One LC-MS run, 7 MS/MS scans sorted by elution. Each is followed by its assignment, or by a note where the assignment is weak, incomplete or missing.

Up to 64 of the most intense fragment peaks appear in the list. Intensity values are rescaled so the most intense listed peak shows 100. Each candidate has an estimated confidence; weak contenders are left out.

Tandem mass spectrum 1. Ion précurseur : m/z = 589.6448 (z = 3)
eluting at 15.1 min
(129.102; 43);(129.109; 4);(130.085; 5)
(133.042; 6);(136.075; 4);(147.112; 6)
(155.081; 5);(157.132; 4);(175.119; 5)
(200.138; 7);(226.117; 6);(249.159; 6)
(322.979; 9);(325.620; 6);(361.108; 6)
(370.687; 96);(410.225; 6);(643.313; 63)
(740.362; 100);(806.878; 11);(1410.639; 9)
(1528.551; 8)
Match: KIHWSC(+57.02)VIIDEAHR selected as M+3
Certainty: tentative, 50%
Close rivals: -
Measured neutral mass: 1765.913 Da (M+3 peak)
Interpreted peaks:
(129.102; 43) "?";(129.109; 4) "?";(130.085; 5) "?"
(133.042; 6) "imm(C(cam))";(136.075; 4) "?";(147.112; 6) "?"
(155.081; 5) "?";(157.132; 4) "?";(175.119; 5) "y1"
(200.138; 7) "?";(226.117; 6) "?";(249.159; 6) "?"
(322.979; 9) "?";(325.620; 6) "?";(361.108; 6) "?"
(370.687; 96) "y6^2";(410.225; 6) "?";(643.313; 63) "?"
(740.362; 100) "y6";(806.878; 11) "?";(1410.639; 9) "?"
(1528.551; 8) "?"

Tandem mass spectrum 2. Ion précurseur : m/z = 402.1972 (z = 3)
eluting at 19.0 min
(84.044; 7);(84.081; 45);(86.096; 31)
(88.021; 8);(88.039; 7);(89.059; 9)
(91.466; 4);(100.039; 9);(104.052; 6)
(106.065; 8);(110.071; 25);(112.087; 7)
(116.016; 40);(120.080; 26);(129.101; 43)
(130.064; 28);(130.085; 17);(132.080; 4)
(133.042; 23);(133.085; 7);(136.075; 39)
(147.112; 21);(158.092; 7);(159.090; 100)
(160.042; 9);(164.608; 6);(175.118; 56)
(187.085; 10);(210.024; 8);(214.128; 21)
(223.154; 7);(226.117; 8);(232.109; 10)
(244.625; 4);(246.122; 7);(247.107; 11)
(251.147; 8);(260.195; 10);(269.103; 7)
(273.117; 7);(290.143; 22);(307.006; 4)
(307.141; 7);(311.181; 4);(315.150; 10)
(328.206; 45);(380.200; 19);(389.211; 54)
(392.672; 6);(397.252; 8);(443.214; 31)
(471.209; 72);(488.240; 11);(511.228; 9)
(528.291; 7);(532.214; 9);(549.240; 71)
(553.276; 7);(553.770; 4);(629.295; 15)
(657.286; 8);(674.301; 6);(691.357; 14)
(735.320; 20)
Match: (+27.99)-AGDNKYMHLK
Certainty: leaning, 70%
Close rivals: -
Measured neutral mass: 1203.570 Da
Interpreted peaks:
(84.044; 7) "?";(84.081; 45) "imm(K-17)";(86.096; 31) "imm(L/I)"
(88.021; 8) "?";(88.039; 7) "imm(D)";(89.059; 9) "?"
(91.466; 4) "?";(100.039; 9) "b1";(104.052; 6) "imm(M)"
(106.065; 8) "?";(110.071; 25) "imm(H)";(112.087; 7) "?"
(116.016; 40) "?";(120.080; 26) "?";(129.101; 43) "y1-18"
(130.064; 28) "?";(130.085; 17) "y1-17";(132.080; 4) "?"
(133.042; 23) "?";(133.085; 7) "?";(136.075; 39) "imm(Y)"
(147.112; 21) "y1";(158.092; 7) "?";(159.090; 100) "?"
(160.042; 9) "?";(164.608; 6) "?";(175.118; 56) "?"
(187.085; 10) "?";(210.024; 8) "?";(214.128; 21) "?"
(223.154; 7) "?";(226.117; 8) "?";(232.109; 10) "?"
(244.625; 4) "?";(246.122; 7) "?";(247.107; 11) "?"
(251.147; 8) "?";(260.195; 10) "y2";(269.103; 7) "?"
(273.117; 7) "?";(290.143; 22) "?";(307.006; 4) "?"
(307.141; 7) "?";(311.181; 4) "?";(315.150; 10) "?"
(328.206; 45) "?";(380.200; 19) "?";(389.211; 54) "?"
(392.672; 6) "?";(397.252; 8) "y3";(443.214; 31) "?"
(471.209; 72) "?";(488.240; 11) "?";(511.228; 9) "?"
(528.291; 7) "y4";(532.214; 9) "?";(549.240; 71) "?"
(553.276; 7) "y9^2";(553.770; 4) "?";(629.295; 15) "?"
(657.286; 8) "?";(674.301; 6) "?";(691.357; 14) "y5"
(735.320; 20) "?"

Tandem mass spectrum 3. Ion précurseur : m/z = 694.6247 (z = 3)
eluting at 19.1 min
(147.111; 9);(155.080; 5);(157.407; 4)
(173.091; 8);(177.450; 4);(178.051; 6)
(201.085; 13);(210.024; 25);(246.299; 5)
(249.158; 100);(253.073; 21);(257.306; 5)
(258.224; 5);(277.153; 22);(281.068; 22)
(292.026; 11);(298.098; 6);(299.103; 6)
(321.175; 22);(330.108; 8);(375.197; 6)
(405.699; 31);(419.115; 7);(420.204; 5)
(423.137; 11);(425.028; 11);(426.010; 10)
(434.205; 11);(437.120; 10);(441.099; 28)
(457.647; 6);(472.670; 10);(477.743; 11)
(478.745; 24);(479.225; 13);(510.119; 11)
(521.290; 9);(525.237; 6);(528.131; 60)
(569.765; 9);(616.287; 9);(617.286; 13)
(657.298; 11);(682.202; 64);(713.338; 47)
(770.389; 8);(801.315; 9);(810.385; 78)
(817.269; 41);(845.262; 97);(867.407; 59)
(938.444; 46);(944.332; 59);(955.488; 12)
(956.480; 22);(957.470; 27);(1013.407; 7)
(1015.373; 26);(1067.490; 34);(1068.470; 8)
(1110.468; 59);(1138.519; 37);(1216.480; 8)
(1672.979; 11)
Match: C(+39.99)HC(+57.02)SPGYVAEAGPPHC(+57.02)TAK
Certainty: leaning, 75%
Close rivals: -
Measured neutral mass: 2080.852 Da
Interpreted peaks:
(147.111; 9) "y1";(155.080; 5) "int. PG";(157.407; 4) "?"
(173.091; 8) "int. TA";(177.450; 4) "?";(178.051; 6) "?"
(201.085; 13) "int. AE";(210.024; 25) "?";(246.299; 5) "?"
(249.158; 100) "?";(253.073; 21) "a2";(257.306; 5) "?"
(258.224; 5) "?";(277.153; 22) "?";(281.068; 22) "b2"
(292.026; 11) "?";(298.098; 6) "?";(299.103; 6) "?"
(321.175; 22) "?";(330.108; 8) "?";(375.197; 6) "?"
(405.699; 31) "y7^2";(419.115; 7) "?";(420.204; 5) "?"
(423.137; 11) "b7^2";(425.028; 11) "?";(426.010; 10) "?"
(434.205; 11) "y8^2";(437.120; 10) "?";(441.099; 28) "b3"
(457.647; 6) "?";(472.670; 10) "b8^2";(477.743; 11) "?"
(478.745; 24) "?";(479.225; 13) "y4";(510.119; 11) "b4-18"
(521.290; 9) "?";(525.237; 6) "y10-18^2";(528.131; 60) "b4"
(569.765; 9) "y11^2";(616.287; 9) "y5";(617.286; 13) "int. PGYVAE"
(657.298; 11) "?";(682.202; 64) "b6";(713.338; 47) "y6"
(770.389; 8) "?";(801.315; 9) "?";(810.385; 78) "y7"
(817.269; 41) "a7";(845.262; 97) "b7";(867.407; 59) "y8"
(938.444; 46) "y9";(944.332; 59) "b8";(955.488; 12) "?"
(956.480; 22) "?";(957.470; 27) "?";(1013.407; 7) "?"
(1015.373; 26) "b9";(1067.490; 34) "y10";(1068.470; 8) "?"
(1110.468; 59) "?";(1138.519; 37) "y11";(1216.480; 8) "?"
(1672.979; 11) "?"

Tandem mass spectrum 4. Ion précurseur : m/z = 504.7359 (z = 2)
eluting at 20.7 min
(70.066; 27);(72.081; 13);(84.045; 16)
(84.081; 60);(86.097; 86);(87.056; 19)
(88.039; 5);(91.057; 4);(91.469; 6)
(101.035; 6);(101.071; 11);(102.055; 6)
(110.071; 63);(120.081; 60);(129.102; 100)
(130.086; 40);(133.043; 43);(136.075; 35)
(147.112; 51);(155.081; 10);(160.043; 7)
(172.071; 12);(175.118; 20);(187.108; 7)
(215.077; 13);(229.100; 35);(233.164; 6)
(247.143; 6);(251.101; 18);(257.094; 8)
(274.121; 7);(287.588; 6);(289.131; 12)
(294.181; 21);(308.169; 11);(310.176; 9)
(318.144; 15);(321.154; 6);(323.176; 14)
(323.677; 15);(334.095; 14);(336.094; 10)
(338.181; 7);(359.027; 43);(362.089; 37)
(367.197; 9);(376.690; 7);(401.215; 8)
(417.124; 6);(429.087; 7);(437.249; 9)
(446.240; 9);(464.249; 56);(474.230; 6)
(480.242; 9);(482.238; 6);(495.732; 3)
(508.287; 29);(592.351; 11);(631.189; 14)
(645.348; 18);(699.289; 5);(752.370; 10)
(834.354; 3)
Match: C(+39.99)LC(+57.02)KPGYK
Certainty: leaning, 75%
Close rivals: -
Measured neutral mass: 1007.457 Da
Interpreted peaks:
(70.066; 27) "imm(P)";(72.081; 13) "?";(84.045; 16) "?"
(84.081; 60) "imm(K-17)";(86.097; 86) "imm(L/I)";(87.056; 19) "?"
(88.039; 5) "?";(91.057; 4) "?";(91.469; 6) "?"
(101.035; 6) "?";(101.071; 11) "?";(102.055; 6) "?"
(110.071; 63) "?";(120.081; 60) "?";(129.102; 100) "y1-18"
(130.086; 40) "y1-17";(133.043; 43) "imm(C(cam))";(136.075; 35) "imm(Y)"
(147.112; 51) "y1";(155.081; 10) "?";(160.043; 7) "?"
(172.071; 12) "?";(175.118; 20) "?";(187.108; 7) "?"
(215.077; 13) "?";(229.100; 35) "a2";(233.164; 6) "?"
(247.143; 6) "?";(251.101; 18) "?";(257.094; 8) "b2"
(274.121; 7) "?";(287.588; 6) "?";(289.131; 12) "?"
(294.181; 21) "?";(308.169; 11) "?";(310.176; 9) "y2"
(318.144; 15) "int. PGY";(321.154; 6) "?";(323.176; 14) "?"
(323.677; 15) "?";(334.095; 14) "?";(336.094; 10) "?"
(338.181; 7) "?";(359.027; 43) "?";(362.089; 37) "?"
(367.197; 9) "y3";(376.690; 7) "y6^2";(401.215; 8) "?"
(417.124; 6) "b3";(429.087; 7) "?";(437.249; 9) "?"
(446.240; 9) "y4-18";(464.249; 56) "y4";(474.230; 6) "?"
(480.242; 9) "?";(482.238; 6) "?";(495.732; 3) "prec-18^2"
(508.287; 29) "?";(592.351; 11) "y5";(631.189; 14) "?"
(645.348; 18) "?";(699.289; 5) "b6";(752.370; 10) "y6"
(834.354; 3) "?"

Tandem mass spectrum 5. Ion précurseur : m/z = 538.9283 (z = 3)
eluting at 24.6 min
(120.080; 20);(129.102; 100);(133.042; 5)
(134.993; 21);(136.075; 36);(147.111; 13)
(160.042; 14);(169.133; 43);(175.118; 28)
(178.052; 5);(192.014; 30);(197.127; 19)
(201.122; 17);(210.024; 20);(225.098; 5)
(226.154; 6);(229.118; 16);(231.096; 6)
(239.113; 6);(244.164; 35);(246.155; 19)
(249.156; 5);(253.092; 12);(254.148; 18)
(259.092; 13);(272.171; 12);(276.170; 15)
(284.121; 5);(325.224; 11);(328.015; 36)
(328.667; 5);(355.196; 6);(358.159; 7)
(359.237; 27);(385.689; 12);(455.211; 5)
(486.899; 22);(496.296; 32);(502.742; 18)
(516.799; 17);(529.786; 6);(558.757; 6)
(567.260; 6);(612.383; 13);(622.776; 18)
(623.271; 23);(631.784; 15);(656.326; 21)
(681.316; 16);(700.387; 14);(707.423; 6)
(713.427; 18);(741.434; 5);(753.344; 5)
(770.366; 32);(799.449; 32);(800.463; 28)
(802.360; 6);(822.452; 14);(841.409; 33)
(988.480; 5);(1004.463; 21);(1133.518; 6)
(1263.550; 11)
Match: HQLEAHGAGGEPDAPK selected as M+1
Certainty: tentative, 50%
Close rivals: -
Measured neutral mass: 1613.763 Da (M+1 peak)
Interpreted peaks:
(120.080; 20) "?";(129.102; 100) "y1-18";(133.042; 5) "?"
(134.993; 21) "?";(136.075; 36) "?";(147.111; 13) "y1"
(160.042; 14) "?";(169.133; 43) "?";(175.118; 28) "?"
(178.052; 5) "?";(192.014; 30) "?";(197.127; 19) "?"
(201.122; 17) "?";(210.024; 20) "?";(225.098; 5) "?"
(226.154; 6) "y2-18";(229.118; 16) "?";(231.096; 6) "?"
(239.113; 6) "?";(244.164; 35) "y2";(246.155; 19) "?"
(249.156; 5) "?";(253.092; 12) "?";(254.148; 18) "?"
(259.092; 13) "?";(272.171; 12) "?";(276.170; 15) "?"
(284.121; 5) "?";(325.224; 11) "?";(328.015; 36) "?"
(328.667; 5) "y6^2";(355.196; 6) "?";(358.159; 7) "?"
(359.237; 27) "?";(385.689; 12) "y8^2";(455.211; 5) "?"
(486.899; 22) "?";(496.296; 32) "?";(502.742; 18) "?"
(516.799; 17) "?";(529.786; 6) "?";(558.757; 6) "?"
(567.260; 6) "?";(612.383; 13) "?";(622.776; 18) "?"
(623.271; 23) "?";(631.784; 15) "?";(656.326; 21) "y6"
(681.316; 16) "?";(700.387; 14) "?";(707.423; 6) "?"
(713.427; 18) "?";(741.434; 5) "?";(753.344; 5) "y8-17"
(770.366; 32) "y8";(799.449; 32) "?";(800.463; 28) "?"
(802.360; 6) "?";(822.452; 14) "?";(841.409; 33) "y9"
(988.480; 5) "?";(1004.463; 21) "?";(1133.518; 6) "?"
(1263.550; 11) "?"

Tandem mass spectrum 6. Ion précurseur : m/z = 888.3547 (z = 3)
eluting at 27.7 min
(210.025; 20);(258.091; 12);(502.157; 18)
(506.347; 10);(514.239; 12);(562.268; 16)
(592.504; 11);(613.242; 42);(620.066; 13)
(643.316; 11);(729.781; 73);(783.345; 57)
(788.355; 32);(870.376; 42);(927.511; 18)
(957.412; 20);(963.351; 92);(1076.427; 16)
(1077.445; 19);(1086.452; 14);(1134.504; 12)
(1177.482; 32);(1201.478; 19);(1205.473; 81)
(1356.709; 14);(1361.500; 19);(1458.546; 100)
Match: (+43.01)-QRGESC(+57.02)SDLEPC(+57.02)DESSGLYC(+57.02)DR
Certainty: fairly confident, 85%
Close rivals: -
Theoretical neutral mass: 2662.0330 Da
Precursor error: +3.5 ppm
Measured neutral mass: 2662.042 Da
Interpreted peaks:
(210.025; 20) "?";(258.091; 12) "int. PC(+57.02)";(502.157; 18) "int. EPC(+57.02)D"
(506.347; 10) "?";(514.239; 12) "b4";(562.268; 16) "?"
(592.504; 11) "?";(613.242; 42) "y4";(620.066; 13) "?"
(643.316; 11) "?";(729.781; 73) "y12^2";(783.345; 57) "y6"
(788.355; 32) "?";(870.376; 42) "y7";(927.511; 18) "?"
(957.412; 20) "y8";(963.351; 92) "b8";(1076.427; 16) "b9"
(1077.445; 19) "?";(1086.452; 14) "y9";(1134.504; 12) "?"
(1177.482; 32) "a10";(1201.478; 19) "y10";(1205.473; 81) "b10"
(1356.709; 14) "?";(1361.500; 19) "y11";(1458.546; 100) "y12"

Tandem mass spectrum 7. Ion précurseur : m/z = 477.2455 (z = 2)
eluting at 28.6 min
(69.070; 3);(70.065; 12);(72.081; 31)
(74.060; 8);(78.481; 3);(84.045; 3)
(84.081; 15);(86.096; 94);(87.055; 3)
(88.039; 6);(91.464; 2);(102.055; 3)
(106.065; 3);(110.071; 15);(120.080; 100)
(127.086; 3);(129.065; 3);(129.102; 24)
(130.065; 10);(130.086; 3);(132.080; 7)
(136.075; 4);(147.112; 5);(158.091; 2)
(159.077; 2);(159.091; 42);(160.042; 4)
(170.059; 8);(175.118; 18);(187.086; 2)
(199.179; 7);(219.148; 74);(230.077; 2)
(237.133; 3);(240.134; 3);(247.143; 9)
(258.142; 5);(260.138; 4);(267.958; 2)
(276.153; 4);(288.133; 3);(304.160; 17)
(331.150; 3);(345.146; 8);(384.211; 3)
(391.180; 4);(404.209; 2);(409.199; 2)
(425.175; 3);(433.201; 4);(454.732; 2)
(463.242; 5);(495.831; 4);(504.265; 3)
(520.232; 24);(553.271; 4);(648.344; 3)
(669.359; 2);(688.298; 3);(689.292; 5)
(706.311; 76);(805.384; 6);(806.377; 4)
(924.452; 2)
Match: no confident match
Measured neutral mass: 952.476 Da

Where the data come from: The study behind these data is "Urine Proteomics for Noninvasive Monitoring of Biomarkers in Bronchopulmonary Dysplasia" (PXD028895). The material is from Homo sapiens. Experimental condition: material: urine; time: within 72 hours of birth; extract: MStern Blotting tryptic digest. Digestion: trypsin. Instrument and fragmentation method: Q Exactive, HCD.